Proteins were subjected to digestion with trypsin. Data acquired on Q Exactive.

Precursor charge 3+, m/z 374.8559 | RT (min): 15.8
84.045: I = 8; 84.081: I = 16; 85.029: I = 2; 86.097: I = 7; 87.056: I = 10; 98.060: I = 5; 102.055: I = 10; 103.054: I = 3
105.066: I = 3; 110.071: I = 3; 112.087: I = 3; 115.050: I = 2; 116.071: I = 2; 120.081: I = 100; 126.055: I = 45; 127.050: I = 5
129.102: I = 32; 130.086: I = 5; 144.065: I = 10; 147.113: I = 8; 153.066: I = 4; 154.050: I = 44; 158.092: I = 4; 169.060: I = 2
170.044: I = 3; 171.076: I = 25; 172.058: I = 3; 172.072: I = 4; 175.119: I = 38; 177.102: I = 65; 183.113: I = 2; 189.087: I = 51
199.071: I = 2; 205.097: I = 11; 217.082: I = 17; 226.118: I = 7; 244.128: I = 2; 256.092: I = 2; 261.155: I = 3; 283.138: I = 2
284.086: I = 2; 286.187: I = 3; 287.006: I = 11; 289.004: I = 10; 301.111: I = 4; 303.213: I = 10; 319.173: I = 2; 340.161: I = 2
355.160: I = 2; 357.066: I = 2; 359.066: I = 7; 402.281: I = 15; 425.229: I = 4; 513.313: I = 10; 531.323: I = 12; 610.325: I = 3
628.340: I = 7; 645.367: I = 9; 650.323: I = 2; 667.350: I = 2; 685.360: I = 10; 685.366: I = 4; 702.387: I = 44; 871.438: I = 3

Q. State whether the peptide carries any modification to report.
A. No, nothing to report.

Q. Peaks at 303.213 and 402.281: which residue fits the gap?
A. The two peaks differ by 99.068; this matches valine (V), residue mass 99.068.

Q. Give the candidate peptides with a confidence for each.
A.
* SEGFGNEVKR	secure

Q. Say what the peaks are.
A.
m/z 120.08: imm F
m/z 177.10: internal GF-CO
m/z 189.09: a2
m/z 702.39: y6
m/z 175.12: y1
m/z 217.08: b2
m/z 84.08: imm K-NH3
m/z 402.28: y3
m/z 531.32: y4
m/z 205.10: internal GF
m/z 303.21: y2
m/z 87.06: imm N
m/z 102.06: imm E
m/z 513.31: y4-H2O
m/z 685.36: y6-NH3
m/z 645.37: y5
m/z 84.05: imm E-H2O
m/z 628.34: y5-NH3
m/z 158.09: y1-NH3
m/z 301.11: internal GNE
m/z 425.23: y7(2+)
m/z 172.07: internal GN
m/z 112.09: imm R-NH3
m/z 286.19: y2-NH3
m/z 199.07: b2-H2O
m/z 256.09: b3-H2O

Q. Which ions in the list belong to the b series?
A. b2.

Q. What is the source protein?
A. Glutamyl-tRNA(Gln) amidotransferase subunit A (gatA, A0A0B6ATW1), residues 348 to 357.